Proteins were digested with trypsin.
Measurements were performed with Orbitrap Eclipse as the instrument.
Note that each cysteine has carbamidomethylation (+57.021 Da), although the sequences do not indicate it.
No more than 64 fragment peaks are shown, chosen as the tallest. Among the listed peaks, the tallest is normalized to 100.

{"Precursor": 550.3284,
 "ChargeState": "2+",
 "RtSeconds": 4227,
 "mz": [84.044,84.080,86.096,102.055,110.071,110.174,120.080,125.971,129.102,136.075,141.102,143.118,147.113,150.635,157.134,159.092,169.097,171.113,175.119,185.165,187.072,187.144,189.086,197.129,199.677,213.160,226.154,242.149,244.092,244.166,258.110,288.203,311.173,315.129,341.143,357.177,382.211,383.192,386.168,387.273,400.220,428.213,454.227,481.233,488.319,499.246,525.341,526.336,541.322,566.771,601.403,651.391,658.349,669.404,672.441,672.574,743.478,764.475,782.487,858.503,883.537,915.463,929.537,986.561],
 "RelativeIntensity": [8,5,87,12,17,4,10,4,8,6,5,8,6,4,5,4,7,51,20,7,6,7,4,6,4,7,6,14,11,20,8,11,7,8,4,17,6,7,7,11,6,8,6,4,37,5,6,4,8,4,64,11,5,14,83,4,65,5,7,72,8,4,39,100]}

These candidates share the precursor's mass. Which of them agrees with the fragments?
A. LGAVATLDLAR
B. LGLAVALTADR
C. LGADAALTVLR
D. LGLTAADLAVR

Option C. Matching b and y ions: 6 for A, 5 for B, 15 for C and 4 for D.

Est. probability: 99%
Ions assigned:
* 86.096 = immonium L/I
* 143.118 = a2
* 171.113 = b2
* 175.119 = y1
* 185.165 = internal VL-CO
* 187.072 = internal AD
* 213.160 = internal VL
* 242.149 = b3
* 244.092 = internal GAD
* 258.110 = internal ADA
* 288.203 = y2
* 315.129 = internal GADA
* 357.177 = b4
* 387.273 = y3
* 400.220 = a5
* 428.213 = b5
* 488.319 = y4
* 499.246 = b6
* 541.322 = p-H2O²⁺
* 601.403 = y5
* 672.441 = y6
* 743.478 = y7
* 858.503 = y8
* 929.537 = y9
* 986.561 = y10